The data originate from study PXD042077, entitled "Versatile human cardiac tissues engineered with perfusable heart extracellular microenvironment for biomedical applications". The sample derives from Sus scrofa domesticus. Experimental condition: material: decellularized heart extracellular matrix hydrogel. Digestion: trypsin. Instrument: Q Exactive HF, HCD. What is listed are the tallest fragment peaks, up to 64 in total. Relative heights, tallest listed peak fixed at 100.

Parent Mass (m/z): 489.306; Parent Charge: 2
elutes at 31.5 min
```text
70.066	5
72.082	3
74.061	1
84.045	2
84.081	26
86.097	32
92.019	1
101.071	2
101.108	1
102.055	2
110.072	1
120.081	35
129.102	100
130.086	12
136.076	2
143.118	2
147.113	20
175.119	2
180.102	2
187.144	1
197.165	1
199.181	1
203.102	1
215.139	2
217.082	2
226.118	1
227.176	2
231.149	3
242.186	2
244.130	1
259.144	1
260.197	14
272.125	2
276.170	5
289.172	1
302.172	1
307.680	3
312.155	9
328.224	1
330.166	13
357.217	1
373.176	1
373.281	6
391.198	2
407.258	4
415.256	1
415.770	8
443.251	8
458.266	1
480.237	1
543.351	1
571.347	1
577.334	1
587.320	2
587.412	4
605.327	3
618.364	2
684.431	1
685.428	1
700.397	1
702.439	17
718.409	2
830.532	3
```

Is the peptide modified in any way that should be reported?
No, nothing to report.

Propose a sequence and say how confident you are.
FKDTIILK
Assignment confidence: 0.99
Competing matches: none

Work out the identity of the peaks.
y1 +K (147.11); y2 +L (260.20); y3 +I (373.28); y5 +TI (587.41); y6 +D (702.44); y7 +K (830.53); y7^2 (415.77); b2 +FK (276.17); b3 +D (391.20); b5 +TI (605.33); b6 +I (718.41); y1-H2O (129.10); y1-NH3 (130.09); y2-H2O (242.19); y6-H2O (684.43); y7-NH3^2 (407.26); b2-NH3 (259.14); b5-H2O (587.32); b6-H2O (700.40); a5 (577.33); int TI-CO (187.14); int II-CO (199.18); int TI (215.14); int DT (217.08); int II (227.18); int KD (244.13); int DTI-H2O (312.16); int TII (328.22); int DTI (330.17); int DTII (443.25); Imm-T (74.06); Imm-K-NH3 (84.08); Imm-L/I (86.10); Imm-K (101.11); Imm-F (120.08)